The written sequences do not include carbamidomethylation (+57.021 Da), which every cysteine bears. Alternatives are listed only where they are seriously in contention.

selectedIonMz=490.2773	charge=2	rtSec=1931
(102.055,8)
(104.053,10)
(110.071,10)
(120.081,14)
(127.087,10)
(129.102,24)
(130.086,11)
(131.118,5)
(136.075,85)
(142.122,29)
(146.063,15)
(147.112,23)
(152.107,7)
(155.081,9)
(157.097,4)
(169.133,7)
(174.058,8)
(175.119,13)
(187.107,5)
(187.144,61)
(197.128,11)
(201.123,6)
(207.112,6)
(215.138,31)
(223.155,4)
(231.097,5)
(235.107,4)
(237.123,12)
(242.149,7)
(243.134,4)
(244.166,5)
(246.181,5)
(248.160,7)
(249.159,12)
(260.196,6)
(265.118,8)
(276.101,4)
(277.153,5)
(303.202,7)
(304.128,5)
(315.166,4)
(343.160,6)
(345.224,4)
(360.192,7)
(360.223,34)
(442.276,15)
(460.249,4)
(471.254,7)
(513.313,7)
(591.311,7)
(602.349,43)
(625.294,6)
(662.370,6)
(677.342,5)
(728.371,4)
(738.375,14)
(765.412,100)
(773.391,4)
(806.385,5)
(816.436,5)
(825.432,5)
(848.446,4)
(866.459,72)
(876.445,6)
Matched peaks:
- 147.112: y1 +K
- 246.181: y2 +V
- 303.202: y3 +G
- 360.223: y4 +G
- 602.349: y6 +LE
- 765.412: y7 +Y
- 866.459: y8 +T
- 215.138: b2 +IT
- 677.342: b6
- 129.102: y1-H2O
- 130.086: y1-NH3
- 471.254: y5-H2O
- 848.446: y8-H2O
- 197.128: b2-H2O
- 360.192: b3-H2O
- 187.144: a2
- 157.097: internal-GV
- 237.123: internal-TY-CO
- 243.134: internal-LE
- 249.159: internal-YL-CO
- 265.118: internal-TY
- 277.153: internal-YL
- 343.160: internal-EGGV
- 102.055: imm. E
- 136.075: imm. Y
Ranking:
- ITYLEGGVK, almost certain
Mods: none; Chemical formula: C45H74N10O14; Monoisotopic mass: 978.5386 Da; Share of listed intensity explained: 67%; Cleavages seen: 7 of 8; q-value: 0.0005; From protein: Gelsolin-like protein 1 (LOC116299199, A0A6P8I8X3); Residues: 145-153

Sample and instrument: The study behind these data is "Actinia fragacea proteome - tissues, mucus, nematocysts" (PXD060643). Taxonomy: Actinia fragacea. Conditions of this sample: material: nematocysts; extract: SDT buffer protein extract, trypsin digest. The proteins had been digested by trypsin. Which instrument? Q Exactive HF.